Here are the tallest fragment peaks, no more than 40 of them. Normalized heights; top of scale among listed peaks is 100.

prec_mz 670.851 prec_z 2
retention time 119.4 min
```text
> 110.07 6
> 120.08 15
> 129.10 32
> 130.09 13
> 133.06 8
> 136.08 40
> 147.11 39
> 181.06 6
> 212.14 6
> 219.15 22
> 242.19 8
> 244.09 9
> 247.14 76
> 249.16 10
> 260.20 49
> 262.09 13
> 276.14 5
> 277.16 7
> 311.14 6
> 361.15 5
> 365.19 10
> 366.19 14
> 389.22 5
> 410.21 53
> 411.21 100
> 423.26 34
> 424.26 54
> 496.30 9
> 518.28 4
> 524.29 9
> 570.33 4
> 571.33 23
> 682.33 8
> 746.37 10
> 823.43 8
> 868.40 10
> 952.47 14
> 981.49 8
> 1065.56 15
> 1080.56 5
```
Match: M[Oxidation]KLEAEIATYR
Match confidence: 0.90
Molecular formula: C58H97N15O19S
Calculated monoisotopic mass: 1339.6806 Da
Intensity explained: 12%
Backbone bonds with an ion: 3 of 10
Peak labels:
mz,ion
823.43,y7
952.47,y8
1065.56,y9
276.14,b2
389.22,b3
212.14,b2-CH4SO
136.08,imm. Y
Apparently also in the isolation window: NM[Oxidation]VIGESVYGEK [z=2] - y1 147.11, b2 262.09, b3 361.15, y8 868.40, y9 981.49, y10 1080.56

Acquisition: Sample from Danio rerio. Sample details: material: whole brain homogenate. Protease for the digest: trypsin. Note that the instrument was Q Exactive.